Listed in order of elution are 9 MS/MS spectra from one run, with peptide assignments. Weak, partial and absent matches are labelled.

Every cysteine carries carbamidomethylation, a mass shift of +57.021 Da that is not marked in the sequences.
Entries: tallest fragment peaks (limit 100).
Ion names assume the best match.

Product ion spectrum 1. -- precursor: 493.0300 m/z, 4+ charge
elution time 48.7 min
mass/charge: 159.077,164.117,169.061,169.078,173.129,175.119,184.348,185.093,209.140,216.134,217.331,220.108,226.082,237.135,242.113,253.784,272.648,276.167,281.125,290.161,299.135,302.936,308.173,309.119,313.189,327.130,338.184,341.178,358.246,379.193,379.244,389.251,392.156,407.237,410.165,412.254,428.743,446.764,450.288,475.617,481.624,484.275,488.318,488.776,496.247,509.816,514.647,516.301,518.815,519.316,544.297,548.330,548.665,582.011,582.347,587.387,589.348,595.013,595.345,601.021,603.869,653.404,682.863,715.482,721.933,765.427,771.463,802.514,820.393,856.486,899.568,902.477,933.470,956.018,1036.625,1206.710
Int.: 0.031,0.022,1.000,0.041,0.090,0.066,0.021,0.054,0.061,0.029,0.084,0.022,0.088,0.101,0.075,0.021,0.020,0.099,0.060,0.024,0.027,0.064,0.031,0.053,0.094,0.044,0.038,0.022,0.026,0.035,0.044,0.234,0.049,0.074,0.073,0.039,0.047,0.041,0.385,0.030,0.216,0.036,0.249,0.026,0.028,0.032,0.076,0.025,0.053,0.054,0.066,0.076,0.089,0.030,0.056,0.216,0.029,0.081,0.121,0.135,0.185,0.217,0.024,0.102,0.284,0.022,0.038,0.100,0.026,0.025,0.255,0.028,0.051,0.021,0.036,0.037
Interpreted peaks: 175.119 (y1 +R), 276.167 (y2 +T), 389.251 (y3 +I), 488.318 (y4 +V), 587.387 (y5 +V), 715.482 (y6 +K), 358.246 (y6²⁺), 802.514 (y7 +S), 899.568 (y8 +P), 450.288 (y8²⁺), 1036.625 (y9 +H), 518.815 (y9²⁺), 603.869 (y11²⁺ +GI), 653.404 (y12²⁺ +V), 721.933 (y13²⁺ +H), 481.624 (y13³⁺), 771.463 (y14²⁺ +V), 514.647 (y14³⁺), 548.330 (y15³⁺ +T), 582.011 (y16³⁺ +T), 601.021 (y17³⁺ +G), 169.061 (b2 +AN(-nh3)), 226.082 (b3 +G), 327.130 (b4 +T), 820.393 (b9), 933.470 (b10 +I), 509.816 (y9-H2O²⁺), 309.119 (b4-H2O), 410.165 (b5-H2O), 682.863 (b14-H2O²⁺), 299.135 (a4), 488.776 (p-NH3⁴⁺), 159.077 (int GT), 185.093 (int PS), 209.140 (int VH-CO), 216.134 (int SK), 237.135 (int VH), 308.173 (int GIH), 313.189 (int PSK), 338.184 (int TVH), 407.237 (int HVGI), 412.254 (int PSKV), 519.316 (y9²⁺ isotope), 548.665 (y15³⁺ isotope), 582.347 (y16³⁺ isotope)
Best hit: AN(-nh3)GTTVHVGIHPSKVVITR, probability 0.75

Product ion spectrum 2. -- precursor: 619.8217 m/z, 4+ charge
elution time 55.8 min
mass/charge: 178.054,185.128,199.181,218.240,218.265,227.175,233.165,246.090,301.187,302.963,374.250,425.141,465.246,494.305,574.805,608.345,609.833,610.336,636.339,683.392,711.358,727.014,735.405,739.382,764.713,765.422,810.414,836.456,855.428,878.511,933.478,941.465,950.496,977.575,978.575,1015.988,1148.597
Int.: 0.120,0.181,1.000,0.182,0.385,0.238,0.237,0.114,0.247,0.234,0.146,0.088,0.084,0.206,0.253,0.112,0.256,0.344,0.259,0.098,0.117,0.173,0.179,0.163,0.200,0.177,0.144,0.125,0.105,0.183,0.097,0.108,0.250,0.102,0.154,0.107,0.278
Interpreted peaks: 494.305 (y4), 608.345 (y5 +N), 739.382 (y6 +M), 810.414 (y7 +A), 941.465 (y8 +M), 1015.988 (y17²⁺), 185.128 (b2 +AI)
Best hit: AIIFCETKKNVTEMAMNPHIK picked at isotope +1, probability 0.90
Modified residues: only the fixed ones
Bond coverage: 7 of 20
Order not fixed by the main ion series: A1-I2, I3-F4, C5-E13, P18-K21

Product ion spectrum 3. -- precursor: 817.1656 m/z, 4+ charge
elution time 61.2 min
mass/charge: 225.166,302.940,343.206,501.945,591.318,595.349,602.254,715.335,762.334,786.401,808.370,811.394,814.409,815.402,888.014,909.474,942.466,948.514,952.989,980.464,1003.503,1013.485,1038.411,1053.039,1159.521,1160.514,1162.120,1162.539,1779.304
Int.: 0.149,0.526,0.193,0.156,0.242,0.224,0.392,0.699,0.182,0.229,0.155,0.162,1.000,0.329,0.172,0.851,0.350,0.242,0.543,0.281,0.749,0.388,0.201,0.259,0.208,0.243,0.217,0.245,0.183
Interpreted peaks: 343.206 (y3 +PAR), 591.318 (y5 +TF), 909.474 (y18²⁺), 952.989 (y19²⁺ +S), 1003.503 (y20²⁺ +T), 1053.039 (y21²⁺ +V), 602.254 (b5), 715.335 (b6 +L), 814.409 (b7 +V), 942.466 (b8 +Q), 1159.521 (b10 +CG)
Best hit: RQDSDLVQCGVTSPSSAEATGKLAVDTFPAR picked at isotope +2, probability 0.90
Modified residues: only the fixed ones
Bond coverage: 10 of 30
Order not fixed by the main ion series: R1-D5, C9-G10, P14-D26, T27-F28, P29-R31

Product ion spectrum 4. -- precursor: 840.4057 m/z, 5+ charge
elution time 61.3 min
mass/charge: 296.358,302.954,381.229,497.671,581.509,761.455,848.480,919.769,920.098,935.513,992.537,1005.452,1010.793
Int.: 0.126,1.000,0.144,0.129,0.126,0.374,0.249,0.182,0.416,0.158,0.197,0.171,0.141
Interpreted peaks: 761.455 (y6), 381.229 (y6²⁺), 848.480 (y7 +S), 935.513 (y8 +S), 992.537 (y9 +G), 1010.793 (b28³⁺)
Best hit: AGAVNNQSRPQSHSSGEFSLLHDHEAWSSSGSSPIQYLK picked at isotope +2, probability 0.55

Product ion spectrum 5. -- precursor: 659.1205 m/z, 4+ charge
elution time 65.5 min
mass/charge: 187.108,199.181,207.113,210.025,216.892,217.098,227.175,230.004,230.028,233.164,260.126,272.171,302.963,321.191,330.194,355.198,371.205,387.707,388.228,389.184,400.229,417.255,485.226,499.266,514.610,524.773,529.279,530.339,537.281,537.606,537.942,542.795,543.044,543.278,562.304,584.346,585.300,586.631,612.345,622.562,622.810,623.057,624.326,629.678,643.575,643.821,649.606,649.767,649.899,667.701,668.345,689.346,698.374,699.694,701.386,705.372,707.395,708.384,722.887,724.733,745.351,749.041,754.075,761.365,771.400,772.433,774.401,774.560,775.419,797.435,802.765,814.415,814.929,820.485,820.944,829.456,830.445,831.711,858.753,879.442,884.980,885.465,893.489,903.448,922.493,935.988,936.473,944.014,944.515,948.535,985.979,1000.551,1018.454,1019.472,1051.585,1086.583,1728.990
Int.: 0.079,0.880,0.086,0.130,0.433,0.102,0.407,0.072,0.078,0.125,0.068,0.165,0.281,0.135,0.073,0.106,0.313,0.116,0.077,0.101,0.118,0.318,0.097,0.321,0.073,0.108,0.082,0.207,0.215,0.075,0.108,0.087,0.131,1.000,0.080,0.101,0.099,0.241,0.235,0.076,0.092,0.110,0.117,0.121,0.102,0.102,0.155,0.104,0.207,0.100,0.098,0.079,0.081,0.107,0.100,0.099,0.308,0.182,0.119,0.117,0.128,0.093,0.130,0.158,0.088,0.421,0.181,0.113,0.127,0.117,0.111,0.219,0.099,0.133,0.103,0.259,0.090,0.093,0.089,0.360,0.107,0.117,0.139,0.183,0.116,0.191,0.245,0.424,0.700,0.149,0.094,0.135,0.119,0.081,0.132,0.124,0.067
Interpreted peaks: 272.171 (y2 +PR), 400.229 (y3 +Q), 537.281 (y4 +H), 707.395 (y6 +GL), 820.485 (y7 +L), 948.535 (y8 +Q), 772.433 (y13²⁺), 829.456 (y14²⁺ +N), 893.489 (y15²⁺ +Q), 944.014 (y16²⁺ +T), 629.678 (y16³⁺), 1000.551 (y17²⁺ +L), 1086.583 (y19²⁺ +AT), 724.733 (y19³⁺), 802.765 (y21³⁺ +FS), 227.175 (b2 +LL), 820.944 (y14-NH3²⁺), 884.980 (y15-NH3²⁺), 199.181 (a2), 260.126 (int SAT), 355.198 (int PEK), 944.515 (y16²⁺ isotope)
Best hit: LLFSATLTQNPEKLQQLGLHQPR picked at isotope +1, probability 0.99
Modified residues: none
Bond coverage: 13 of 22
Order not fixed by the main ion series: F3-S4, A5-T6, P11-Q15, G18-L19, P22-R23

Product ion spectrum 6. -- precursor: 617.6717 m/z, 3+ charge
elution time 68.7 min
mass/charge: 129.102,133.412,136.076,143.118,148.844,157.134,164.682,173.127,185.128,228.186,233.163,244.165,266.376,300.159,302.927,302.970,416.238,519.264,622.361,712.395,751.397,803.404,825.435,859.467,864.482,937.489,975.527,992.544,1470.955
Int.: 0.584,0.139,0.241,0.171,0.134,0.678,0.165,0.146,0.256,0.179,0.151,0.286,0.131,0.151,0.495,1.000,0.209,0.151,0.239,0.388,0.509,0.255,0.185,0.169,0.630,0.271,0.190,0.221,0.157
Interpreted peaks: 622.361 (y5), 751.397 (y6 +E), 864.482 (y7 +L), 992.544 (y8 +Q), 185.128 (b2 +AL), 300.159 (b3 +D), 712.395 (b7), 859.467 (b8 +F), 129.102 (y1-H2O), 975.527 (y8-NH3), 825.435 (y14-NH3²⁺), 157.134 (a2)
Best hit: ALDKLNGFQLENFTLK, probability 0.90
Modified residues: none
Bond coverage: 7 of 15
Order not fixed by the main ion series: A1-L2, K4-G7, N12-K16

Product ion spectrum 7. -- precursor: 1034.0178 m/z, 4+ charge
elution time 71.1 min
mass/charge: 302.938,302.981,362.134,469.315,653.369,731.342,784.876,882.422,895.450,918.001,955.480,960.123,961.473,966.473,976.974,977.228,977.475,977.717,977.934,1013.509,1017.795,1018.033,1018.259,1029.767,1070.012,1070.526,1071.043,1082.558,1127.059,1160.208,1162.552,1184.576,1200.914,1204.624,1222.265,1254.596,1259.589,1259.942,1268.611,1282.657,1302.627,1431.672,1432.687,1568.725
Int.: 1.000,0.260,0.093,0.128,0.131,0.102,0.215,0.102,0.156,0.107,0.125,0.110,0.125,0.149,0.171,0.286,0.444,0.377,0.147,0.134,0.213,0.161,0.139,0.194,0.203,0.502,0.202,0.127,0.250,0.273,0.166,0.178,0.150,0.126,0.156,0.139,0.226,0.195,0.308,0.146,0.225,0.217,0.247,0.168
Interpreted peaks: 653.369 (y5), 882.422 (y7 +ND), 1082.558 (y9 +VT), 1268.611 (y11 +GE), 1431.672 (y12 +Y), 1568.725 (y13 +H), 784.876 (y13²⁺), 1070.012 (y19²⁺), 1127.059 (y20²⁺ +N), 1259.589 (y34³⁺), 469.315 (b4), 1160.208 (b32³⁺), 966.473 (y8-NH3), 1282.657 (y23-NH3²⁺), 1432.687 (y12 isotope)
Best hit: LIKNNASTDYDLSDKSINPLGGFVHYGEVTNDFVM(ox)LK picked at isotope +2, probability 0.85
Modified residues: oxidation on M35
Bond coverage: 10 of 36
Order not fixed by the main ion series: L1-K3, N5-I17, P19-V24, G27-E28, V29-T30, N31-D32, F33-K37

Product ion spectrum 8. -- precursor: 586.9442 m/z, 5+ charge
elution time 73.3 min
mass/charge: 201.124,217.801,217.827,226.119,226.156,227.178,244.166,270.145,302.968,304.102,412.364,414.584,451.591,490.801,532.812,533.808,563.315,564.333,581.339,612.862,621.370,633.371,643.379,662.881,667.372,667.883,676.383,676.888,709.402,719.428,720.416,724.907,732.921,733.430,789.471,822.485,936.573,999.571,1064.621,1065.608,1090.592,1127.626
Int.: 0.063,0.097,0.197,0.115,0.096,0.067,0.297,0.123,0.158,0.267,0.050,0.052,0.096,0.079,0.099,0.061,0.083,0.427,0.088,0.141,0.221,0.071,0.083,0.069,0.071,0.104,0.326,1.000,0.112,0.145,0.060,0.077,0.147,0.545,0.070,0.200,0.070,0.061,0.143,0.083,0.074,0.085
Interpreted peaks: 244.166 (y2 +PK), 581.339 (y5 +HSL), 709.402 (y6 +Q), 822.485 (y7 +L), 1064.621 (y9 +EL), 532.812 (y9²⁺), 676.383 (y12²⁺ +SSI), 732.921 (y13²⁺ +L), 789.471 (y14²⁺ +I), 490.801 (b8²⁺), 564.333 (b9²⁺ +F), 612.862 (b10²⁺ +P), 676.888 (b11²⁺ +Q), 451.591 (b11³⁺), 733.430 (b12²⁺ +I), 226.156 (y2-H2O), 667.372 (y12-H2O²⁺), 667.883 (b11-H2O²⁺), 724.907 (b12-NH3²⁺), 201.124 (int LS), 226.119 (int PQ), 227.178 (int IL)
Best hit: KVKEERPLFPQILSSIELLQHSLPK picked at isotope +1, probability 0.90
Modified residues: none
Bond coverage: 11 of 24
Order not fixed by the main ion series: K1-L8, S14-I16, E17-L18, H21-L23, P24-K25

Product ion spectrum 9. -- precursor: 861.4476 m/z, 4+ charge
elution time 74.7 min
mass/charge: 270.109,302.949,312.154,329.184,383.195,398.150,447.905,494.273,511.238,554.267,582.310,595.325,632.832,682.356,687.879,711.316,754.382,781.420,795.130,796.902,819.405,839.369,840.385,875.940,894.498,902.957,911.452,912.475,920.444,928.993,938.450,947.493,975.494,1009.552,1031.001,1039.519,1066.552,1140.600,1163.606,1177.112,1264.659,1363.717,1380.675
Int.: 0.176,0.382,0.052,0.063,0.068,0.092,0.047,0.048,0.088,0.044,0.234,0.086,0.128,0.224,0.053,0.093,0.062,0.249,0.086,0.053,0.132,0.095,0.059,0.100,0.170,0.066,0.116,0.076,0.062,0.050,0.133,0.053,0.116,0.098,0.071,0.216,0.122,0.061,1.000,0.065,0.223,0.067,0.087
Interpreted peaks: 494.273 (y4), 595.325 (y5 +T), 682.356 (y6 +S), 781.420 (y7 +V), 894.498 (y8 +I), 1066.552 (y10 +GD), 1163.606 (y11 +P), 582.310 (y11²⁺), 1264.659 (y12 +T), 632.832 (y12²⁺), 1363.717 (y13 +V), 398.150 (b3 +EMH), 511.238 (b4 +L), 711.316 (b6 +AE), 839.369 (b7 +Q), 938.450 (b8 +V), 1380.675 (b12), 819.405 (b14²⁺ +KE), 875.940 (b15²⁺ +L), 911.452 (b16²⁺ +A), 975.494 (b17²⁺ +Q), 1039.519 (b18²⁺ +Q), 920.444 (b8-H2O), 902.957 (b16-NH3²⁺), 1031.001 (b18-NH3²⁺), 270.109 (int PGD), 329.184 (int QVT), 383.195 (int PGDI)
Best hit: EMHLAEQVTNNLKELAQQVTPGDIVSTYGVR picked at isotope +2, probability 0.99
Modified residues: none
Bond coverage: 19 of 30
Order not fixed by the main ion series: E1-H3, A5-E6, T9-L12, K13-E14, G22-D23, Y28-R31

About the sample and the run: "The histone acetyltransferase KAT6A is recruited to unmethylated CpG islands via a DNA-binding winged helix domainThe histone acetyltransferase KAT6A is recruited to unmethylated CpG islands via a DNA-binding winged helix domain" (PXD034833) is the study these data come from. The analysed material came from Homo sapiens. Recorded for this sample: strain: HEK293; material: cells; extract: FLAG immunoprecipitation. Proteins were digested with trypsin. Precursors were fragmented using HCD; instrument: Q Exactive HF.